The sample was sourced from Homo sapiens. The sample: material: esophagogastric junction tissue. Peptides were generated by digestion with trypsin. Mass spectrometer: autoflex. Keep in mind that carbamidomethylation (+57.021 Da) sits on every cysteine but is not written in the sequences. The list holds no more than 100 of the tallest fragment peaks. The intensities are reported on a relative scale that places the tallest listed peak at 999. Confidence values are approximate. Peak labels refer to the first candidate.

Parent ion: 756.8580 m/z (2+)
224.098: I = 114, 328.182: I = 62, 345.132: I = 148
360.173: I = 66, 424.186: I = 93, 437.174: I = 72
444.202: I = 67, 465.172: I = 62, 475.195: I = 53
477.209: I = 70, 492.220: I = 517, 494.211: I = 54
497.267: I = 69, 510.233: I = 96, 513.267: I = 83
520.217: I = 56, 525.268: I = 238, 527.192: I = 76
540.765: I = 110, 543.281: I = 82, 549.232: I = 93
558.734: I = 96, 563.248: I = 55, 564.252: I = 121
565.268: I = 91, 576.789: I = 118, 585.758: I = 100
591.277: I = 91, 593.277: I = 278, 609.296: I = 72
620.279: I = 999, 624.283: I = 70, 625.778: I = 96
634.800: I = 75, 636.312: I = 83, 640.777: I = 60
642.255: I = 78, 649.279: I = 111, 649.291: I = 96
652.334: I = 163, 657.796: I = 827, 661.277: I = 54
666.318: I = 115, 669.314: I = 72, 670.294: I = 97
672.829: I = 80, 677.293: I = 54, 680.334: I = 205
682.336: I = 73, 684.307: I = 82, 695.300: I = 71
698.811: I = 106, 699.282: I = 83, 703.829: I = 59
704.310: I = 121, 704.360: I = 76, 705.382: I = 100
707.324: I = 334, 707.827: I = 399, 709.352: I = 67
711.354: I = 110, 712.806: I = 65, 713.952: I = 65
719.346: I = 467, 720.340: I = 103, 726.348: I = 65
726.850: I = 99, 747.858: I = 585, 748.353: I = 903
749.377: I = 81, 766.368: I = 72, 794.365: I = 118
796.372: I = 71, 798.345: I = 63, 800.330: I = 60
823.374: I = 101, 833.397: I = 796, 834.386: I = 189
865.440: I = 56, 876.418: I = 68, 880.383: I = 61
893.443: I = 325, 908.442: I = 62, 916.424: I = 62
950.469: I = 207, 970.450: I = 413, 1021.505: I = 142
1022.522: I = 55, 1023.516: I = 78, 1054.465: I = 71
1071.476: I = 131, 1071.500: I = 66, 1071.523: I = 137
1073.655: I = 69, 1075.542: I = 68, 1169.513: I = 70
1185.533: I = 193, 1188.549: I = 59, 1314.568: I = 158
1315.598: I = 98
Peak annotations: 492.220 is y_5+, 620.279 is y_7+, 719.346 is y_8+, 360.173 is y_8++, 833.397 is y_9+, 970.450 is y_10+, 1071.500 is y_11+, 1185.533 is y_12+, 593.277 is y_12++, 1314.568 is y_13+, 657.796 is y_13++, 707.324 is y_14++, 328.182 is b_3+, 543.281 is b_5+, 680.334 is b_6+, 794.365 is b_7+, 893.443 is b_8+, 950.469 is b_9+, 1021.505 is b_10+, 475.195 is y_5-NH3+, 477.209 is y_10-NH3++, 1054.465 is y_11-NH3+, 649.279 is y_13-NH3++, 698.811 is y_14-NH3++, 525.268 is b_5-H2O+, 876.418 is b_8-NH3+, 652.334 is a_6+, 747.858 is precursor-H2O++, 748.353 is precursor-NH3++, 707.827 is y_14++ 13C
Call: VVENTHNVGAGGCAK - high, 99%
Theoretical neutral mass: 1511.7151 Da | Explained intensity: 61% | From protein: Gastrokine-2 (GKN2, Q86XP6) | Protein's organism: Homo sapiens | Precursor neutral mass: 1511.701 Da | Cleavage: one end was not made by the enzyme